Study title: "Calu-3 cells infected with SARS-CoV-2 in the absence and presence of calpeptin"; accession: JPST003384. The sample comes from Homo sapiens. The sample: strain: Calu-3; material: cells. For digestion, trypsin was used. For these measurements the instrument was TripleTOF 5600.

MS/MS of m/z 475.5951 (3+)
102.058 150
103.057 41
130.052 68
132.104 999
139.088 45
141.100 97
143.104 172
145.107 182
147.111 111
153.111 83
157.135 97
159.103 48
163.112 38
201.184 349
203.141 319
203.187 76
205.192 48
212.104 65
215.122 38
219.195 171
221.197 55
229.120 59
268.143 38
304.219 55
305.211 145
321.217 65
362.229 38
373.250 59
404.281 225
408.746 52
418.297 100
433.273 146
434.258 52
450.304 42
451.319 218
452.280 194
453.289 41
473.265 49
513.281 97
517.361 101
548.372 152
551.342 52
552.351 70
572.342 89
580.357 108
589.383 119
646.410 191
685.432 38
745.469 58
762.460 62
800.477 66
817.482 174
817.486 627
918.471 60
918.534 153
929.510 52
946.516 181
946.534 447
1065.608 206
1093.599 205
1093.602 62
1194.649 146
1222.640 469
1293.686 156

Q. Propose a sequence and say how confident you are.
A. (+304.21)-QRIDEFEAL [0.99]

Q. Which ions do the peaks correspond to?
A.
y1	132.104
y2	203.141
b1	433.273
b2-NH3	572.342
b2	589.383
b3-NH3	685.432
b4-NH3	800.477
b4	817.482
a5	918.534
b5-NH3	929.510
b5	946.534
a6	1065.608
b6	1093.599
a7	1194.649
b7	1222.640
b8	1293.686

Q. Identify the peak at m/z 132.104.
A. m/z 132.104 = y1; the last residue (L), charge 1+.

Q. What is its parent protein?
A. Ezrin (EZR, P15311), residues 578 to 586.

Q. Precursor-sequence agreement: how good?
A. Calculation gives m/z 475.5944, hence an error of +1.5 ppm.

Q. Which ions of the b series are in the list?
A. b1, b2, b4, b5, b6, b7 and b8.